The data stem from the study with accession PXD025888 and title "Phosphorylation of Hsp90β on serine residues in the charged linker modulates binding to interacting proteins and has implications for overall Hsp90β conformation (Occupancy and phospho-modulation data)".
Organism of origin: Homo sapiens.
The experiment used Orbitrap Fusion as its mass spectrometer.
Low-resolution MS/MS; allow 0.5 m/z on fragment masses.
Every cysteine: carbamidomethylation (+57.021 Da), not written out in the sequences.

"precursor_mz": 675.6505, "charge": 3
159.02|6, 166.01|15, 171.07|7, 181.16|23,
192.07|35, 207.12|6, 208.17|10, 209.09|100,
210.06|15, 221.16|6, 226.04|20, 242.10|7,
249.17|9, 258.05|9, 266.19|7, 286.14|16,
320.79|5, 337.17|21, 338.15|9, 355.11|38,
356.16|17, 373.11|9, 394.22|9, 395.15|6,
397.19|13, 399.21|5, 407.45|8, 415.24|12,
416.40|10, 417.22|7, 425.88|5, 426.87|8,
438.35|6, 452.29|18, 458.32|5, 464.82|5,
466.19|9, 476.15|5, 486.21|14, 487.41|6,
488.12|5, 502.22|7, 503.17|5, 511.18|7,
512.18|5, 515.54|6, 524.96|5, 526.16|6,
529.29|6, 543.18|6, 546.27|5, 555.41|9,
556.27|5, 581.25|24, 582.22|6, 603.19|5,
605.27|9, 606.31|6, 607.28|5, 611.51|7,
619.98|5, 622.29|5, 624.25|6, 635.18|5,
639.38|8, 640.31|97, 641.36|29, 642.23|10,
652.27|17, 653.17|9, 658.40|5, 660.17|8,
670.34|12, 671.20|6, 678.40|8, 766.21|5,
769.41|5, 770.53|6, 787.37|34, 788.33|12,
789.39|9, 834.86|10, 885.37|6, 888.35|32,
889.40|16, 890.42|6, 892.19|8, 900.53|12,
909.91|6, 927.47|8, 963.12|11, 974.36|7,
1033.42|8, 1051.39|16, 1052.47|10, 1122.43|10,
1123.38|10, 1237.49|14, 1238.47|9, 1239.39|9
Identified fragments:
y(2) +MK(+8) 286.14
y(3) +E 415.24
y(3)++ 208.17
y(4) +Q 543.18
y(5) +P 640.31
y(6) +F 787.37
y(6)++ 394.22
y(7) +T 888.35
y(8) +Y 1051.39
y(9) +A 1122.43
y(10) +D 1237.49
b(2) +AH 209.09
b(3) +Q 337.17
b(4) +E 466.19
b(5) +D 581.25
b(6) +A 652.27
b(8)++ +K(+8)D 452.29
b(9) +A 974.36
y(3)-H2O 397.19
y(5)-H2O 622.29
y(6)-H2O 769.41
b(6)-NH3 635.18
b(8)-H2O 885.37
a(2) 181.16
b(5) isotope 582.22
y(5) isotope 641.36
b(6) isotope 653.17
y(7) isotope 889.40
y(8) isotope 1052.47
Peptide call: AHQEDAK(+8)DAYTFPQEMK(+8), probability 0.99
Molecular formula: C75[13C]12H129N19[15N]4O30S
Error: +0.8 ppm
Explained intensity: 49%
Bonds covered: 14 of 16
Source protein: Hemogen (HEMGN, Q9BXL5)
Residues: 440-456
Precursor neutral mass: 2023.930 Da